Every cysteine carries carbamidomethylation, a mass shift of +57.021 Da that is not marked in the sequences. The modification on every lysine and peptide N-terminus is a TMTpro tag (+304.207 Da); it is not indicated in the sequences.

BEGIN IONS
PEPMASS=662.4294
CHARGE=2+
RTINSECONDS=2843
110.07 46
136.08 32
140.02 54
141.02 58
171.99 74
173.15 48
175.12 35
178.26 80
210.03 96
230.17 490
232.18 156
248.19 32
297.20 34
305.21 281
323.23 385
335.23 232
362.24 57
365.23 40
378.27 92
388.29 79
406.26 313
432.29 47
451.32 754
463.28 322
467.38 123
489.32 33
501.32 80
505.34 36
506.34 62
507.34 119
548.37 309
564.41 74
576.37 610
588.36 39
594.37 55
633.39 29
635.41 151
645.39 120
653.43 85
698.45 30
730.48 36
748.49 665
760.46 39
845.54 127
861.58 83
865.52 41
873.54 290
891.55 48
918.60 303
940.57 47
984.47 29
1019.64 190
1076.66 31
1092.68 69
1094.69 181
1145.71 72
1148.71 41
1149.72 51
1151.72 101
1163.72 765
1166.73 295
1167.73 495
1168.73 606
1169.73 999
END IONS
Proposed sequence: TGLSPIK - leaning; else TGLSPLK - doubtful
I/L variants: identical fragment masses.
Neutral mass: 1322.844 Da
Marked peaks (first sequence): y1+ +K (451.32) | y2+ +I (564.41) | y4+ +SP (748.49) | y5+ +L (861.58) | y6+ +G (918.60) | b1+ +T (406.26) | b2+ +G (463.28) | b3+ +L (576.37) | b5+ +SP (760.46) | b6+ +I (873.54) | y4-H2O+ (730.48) | b4-H2O+ (645.39) | a1+ (378.27) | a3+ (548.37) | a6+ (845.54) | prec-H2O++ (653.43) | cleaved tag (305.21)

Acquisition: The sample material stems from Mus musculus. Experimental condition: material: heart. The peptides come from proteins digested with trypsin. The instrument was Orbitrap Fusion Lumos, and the fragmentation method was HCD.